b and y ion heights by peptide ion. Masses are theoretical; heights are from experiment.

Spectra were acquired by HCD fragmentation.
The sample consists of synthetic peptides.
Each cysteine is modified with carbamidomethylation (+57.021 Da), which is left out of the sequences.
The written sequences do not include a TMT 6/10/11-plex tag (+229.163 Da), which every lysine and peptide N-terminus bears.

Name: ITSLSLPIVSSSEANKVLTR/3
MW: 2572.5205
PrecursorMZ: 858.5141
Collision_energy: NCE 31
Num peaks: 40
175.12 230 y1
276.17 50 y2
343.25 549 b1
389.25 90 y3
423.29 40 y5(2+)
444.30 140 b2
480.31 40 y6(2+)
488.32 80 y4
515.83 260 y7(2+)
531.33 130 b3
580.35 40 y8(2+)
623.87 70 y9(2+)
644.42 200 b4
667.39 60 y10(2+)
710.90 200 y11(2+)
731.45 440 b5
760.44 180 y12(2+)
844.53 999 b6
865.50 909 y14(2+)
922.05 160 y15(2+)
959.62 80 y6
965.56 340 y16(2+)
1022.10 160 y17(2+)
1030.66 160 y7
1043.61 150 b16(2+)
1054.67 230 b8
1065.62 270 y18(2+)
1093.15 130 b17(2+)
1116.14 869 y19(2+)
1149.69 110 b18(2+)
1153.74 80 b9
1159.70 90 y8
1200.21 250 b19(2+)
1246.73 150 y9
1333.76 180 y10
1420.80 380 y11
1519.86 130 y12
1543.88 50 b13
1632.95 40 y13
1730.00 200 y14

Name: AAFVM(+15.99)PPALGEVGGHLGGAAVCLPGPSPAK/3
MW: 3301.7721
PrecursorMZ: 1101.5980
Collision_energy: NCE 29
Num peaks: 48
301.21 70 b1
372.24 90 b2
376.28 110 y1
441.77 30 y7(2+)
498.31 10 y8(2+)
519.31 130 b3
544.37 200 y3
618.38 200 b4
631.40 20 y4
728.45 140 y5
765.42 300 b5
785.47 90 y6
840.44 150 b15(2+)
862.47 10 b6
880.99 40 y16(2+)
882.52 999 y7
896.98 90 b16(2+)
909.50 20 y17(2+)
925.50 60 b17(2+)
938.01 40 y18(2+)
954.01 40 b18(2+)
987.54 30 y19(2+)
989.52 90 b19(2+)
995.61 110 y8
1025.04 80 b20(2+)
1030.56 30 b8
1052.06 20 y20(2+)
1074.58 120 b21(2+)
1137.12 10 y22(2+)
1143.64 50 b9
1154.59 70 b22(2+)
1155.64 250 y9
1200.66 20 b10
1211.13 90 b23(2+)
1221.16 20 y24(2+)
1254.71 80 y10
1269.69 110 y25(2+)
1325.74 90 y11
1329.71 40 b11
1343.21 10 y26(2+)
1396.78 30 y12
1428.78 30 b12
1453.80 50 y13
1485.80 20 b13
1510.82 150 y14
1542.82 60 b14
1623.91 50 y15
1875.01 20 y18

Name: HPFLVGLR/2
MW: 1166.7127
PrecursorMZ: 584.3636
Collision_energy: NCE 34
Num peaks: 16
175.12 200 y1
288.20 10 y2
345.22 30 y3
362.72 80 b4(2+)
367.23 729 b1
412.26 20 b5(2+)
440.77 70 b6(2+)
444.29 30 y4
557.38 20 y5
611.35 50 b3
704.45 30 y6
724.43 70 b4
801.50 999 y7
823.50 70 b5
880.52 50 b6
993.61 50 b7

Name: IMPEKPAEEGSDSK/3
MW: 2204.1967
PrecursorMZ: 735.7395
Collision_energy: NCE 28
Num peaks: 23
343.25 649 b1
376.28 70 y1
463.31 739 y2
474.29 699 b2
529.33 639 b5(2+)
574.79 100 y9(2+)
578.33 80 y3
613.37 230 b7(2+)
665.37 70 y4
677.89 500 b8(2+)
700.39 190 b4
722.39 350 y5
742.42 579 b9(2+)
753.41 410 y10(2+)
770.93 100 b10(2+)
814.44 70 b11(2+)
851.43 190 y6
866.46 939 y12(2+)
871.96 999 b12(2+)
915.47 60 b13(2+)
931.98 669 y13(2+)
980.47 70 y7
1148.56 250 y9

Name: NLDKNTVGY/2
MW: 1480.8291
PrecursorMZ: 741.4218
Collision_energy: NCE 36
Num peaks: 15
182.08 30 y1
239.10 30 y2
338.17 10 y3
344.21 390 b1
457.30 190 b2
465.29 140 b4(2+)
522.32 460 b5(2+)
572.32 979 b3
572.84 999 b6(2+)
622.37 490 b7(2+)
650.88 350 b8(2+)
910.52 430 y6
1025.55 140 y7
1043.62 80 b5
1138.63 110 y8

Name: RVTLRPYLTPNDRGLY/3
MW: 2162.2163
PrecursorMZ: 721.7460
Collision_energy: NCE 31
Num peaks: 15
182.08 349 y1
295.17 95 y2
386.27 143 b1
417.71 63 y7(2+)
428.29 999 b5(2+)
508.29 745 y4
558.35 95 b7(2+)
665.41 159 b9(2+)
770.96 111 b11(2+)
828.48 888 b12(2+)
834.41 460 y7
889.48 396 y15(2+)
935.46 238 y8
1048.54 143 y9
1308.66 301 y11

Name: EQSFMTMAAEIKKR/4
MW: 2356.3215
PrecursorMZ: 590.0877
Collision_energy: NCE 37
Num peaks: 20
175.12 416 y1
334.91 166 y4(3+)
359.21 83 b1
425.28 83 y7(3+)
468.96 166 y8(3+)
487.27 250 b2
501.86 83 y4(2+)
502.65 250 y9(3+)
546.33 250 y10(3+)
566.38 166 y5(2+)
574.30 916 b3
601.90 583 y6(2+)
637.42 916 y7(2+)
702.94 749 y8(2+)
721.37 749 b4
728.41 166 b13(3+)
753.47 999 y9(2+)
818.99 333 y10(2+)
852.41 250 b5
953.46 166 b6

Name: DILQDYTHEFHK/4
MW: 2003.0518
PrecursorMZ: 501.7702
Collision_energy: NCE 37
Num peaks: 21
257.17 80 y2(2+)
309.51 20 y5(3+)
330.71 30 y3(2+)
343.19 30 y6(3+)
345.20 509 b1
376.28 360 y1
395.23 50 y4(2+)
397.54 10 y7(3+)
458.28 999 b2
463.76 250 y5(2+)
513.33 320 y2
514.28 160 y6(2+)
571.37 390 b3
595.81 100 y7(2+)
653.32 160 y8(2+)
660.40 320 y3
699.42 30 b4
717.35 30 y9(2+)
789.45 210 y4
814.45 120 b5
926.50 40 y5

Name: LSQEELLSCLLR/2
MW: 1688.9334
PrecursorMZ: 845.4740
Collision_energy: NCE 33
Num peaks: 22
175.12 809 y1
288.20 60 y2
343.25 999 b1
401.29 60 y3
430.29 320 b2
558.34 220 b3
561.32 90 y4
648.35 210 y5
687.39 300 b4
761.43 180 y6
816.43 509 b5
874.52 270 y7
929.51 420 b6
1003.56 230 y8
1042.60 240 b7
1129.63 120 b8
1132.60 140 y9
1260.66 130 y10
1289.66 70 b9
1347.69 509 y11
1402.74 90 b10
1515.83 90 b11

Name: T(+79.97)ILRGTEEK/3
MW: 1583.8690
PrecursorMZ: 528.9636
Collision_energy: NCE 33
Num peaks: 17
376.28 609 y1
397.23 939 b4(2+)
411.18 360 b1
425.74 90 b5(2+)
474.77 659 y6(2+)
476.26 100 b6(2+)
505.32 649 y2
524.27 130 b2
531.31 599 y7(2+)
540.79 190 b7(2+)
587.85 999 y8(2+)
605.31 140 b8(2+)
634.36 300 y3
637.35 170 b3
735.41 70 y4
792.43 440 y5
793.45 170 b4

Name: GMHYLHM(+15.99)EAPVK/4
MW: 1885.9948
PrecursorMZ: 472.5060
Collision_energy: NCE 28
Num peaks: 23
278.15 70 b3(2+)
286.70 400 y3(2+)
322.22 20 y4(2+)
323.50 60 b6(3+)
359.68 40 b4(2+)
372.52 260 b7(3+)
376.28 629 y1
415.53 879 b8(3+)
439.21 569 b9(3+)
471.56 40 b10(3+)
475.34 290 y2
484.75 260 b6(2+)
528.79 10 y7(2+)
555.29 60 b3
558.27 100 b7(2+)
572.40 999 y3
622.79 290 b8(2+)
643.43 40 y4
658.31 350 b9(2+)
666.86 10 y9(2+)
718.35 40 b4
772.48 10 y5
831.44 80 b5

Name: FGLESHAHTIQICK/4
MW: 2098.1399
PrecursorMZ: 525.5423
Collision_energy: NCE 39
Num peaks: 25
268.66 130 y2(2+)
325.20 20 y3(2+)
370.20 70 b8(3+)
376.28 809 y1
377.24 20 b1
403.88 40 b9(3+)
434.26 130 b2
450.74 140 b6(2+)
484.26 20 b11(3+)
486.26 170 b7(2+)
536.31 999 y2
547.34 120 b3
554.79 330 b8(2+)
600.34 80 y8(2+)
605.31 310 b9(2+)
649.39 300 y3
661.86 110 b10(2+)
676.39 140 b4
712.39 40 y10(2+)
725.89 110 b11(2+)
763.42 120 b5
777.45 70 y4
900.48 110 b6
971.51 200 b7
1423.77 20 y10